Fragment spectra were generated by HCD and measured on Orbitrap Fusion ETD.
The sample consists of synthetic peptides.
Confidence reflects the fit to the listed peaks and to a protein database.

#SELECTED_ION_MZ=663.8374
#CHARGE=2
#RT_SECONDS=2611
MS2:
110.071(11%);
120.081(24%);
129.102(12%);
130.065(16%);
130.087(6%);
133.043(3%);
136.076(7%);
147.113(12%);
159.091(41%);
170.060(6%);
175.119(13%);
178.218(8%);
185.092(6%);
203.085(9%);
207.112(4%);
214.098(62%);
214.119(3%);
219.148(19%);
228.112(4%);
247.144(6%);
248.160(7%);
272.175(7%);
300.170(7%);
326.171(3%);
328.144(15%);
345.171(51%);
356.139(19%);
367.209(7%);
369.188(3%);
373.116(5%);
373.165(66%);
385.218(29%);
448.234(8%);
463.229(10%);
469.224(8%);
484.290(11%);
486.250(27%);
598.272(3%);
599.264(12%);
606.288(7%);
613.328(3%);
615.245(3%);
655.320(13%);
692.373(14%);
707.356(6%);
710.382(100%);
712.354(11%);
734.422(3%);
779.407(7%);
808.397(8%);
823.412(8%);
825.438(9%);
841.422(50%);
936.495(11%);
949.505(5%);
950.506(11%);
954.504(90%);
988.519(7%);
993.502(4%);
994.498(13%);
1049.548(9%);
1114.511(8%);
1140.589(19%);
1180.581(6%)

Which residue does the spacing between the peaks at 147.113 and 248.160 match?
The match is threonine (T): gap 101.047, residue mass 101.048.

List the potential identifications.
{"WWLMPEVHTK": "99%"}

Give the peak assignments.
{"710.382": "y6", "954.504": "y8", "373.165": "b2", "345.171": "a2", "841.422": "y7", "159.091": "Imm-W", "385.218": "y3", "486.250": "b3", "1140.589": "y9", "692.373": "y6-H2O", "655.320": "precursor-NH3^2", "129.102": "y1-H2O", "147.113": "y1", "484.290": "y4", "936.495": "y8-H2O", "110.071": "Imm-H", "463.229": "internal PEVH", "823.412": "y7-H2O", "248.160": "y2", "367.209": "y3-H2O", "300.170": "internal WL", "272.175": "internal WL-CO", "130.087": "y1-NH3", "326.171": "internal PEV", "613.328": "y5"}

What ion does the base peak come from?
At m/z 710.382 the ion is y6, which denotes the last 6 residues (PEVHTK), charge 1+.

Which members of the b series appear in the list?
b2 and b3.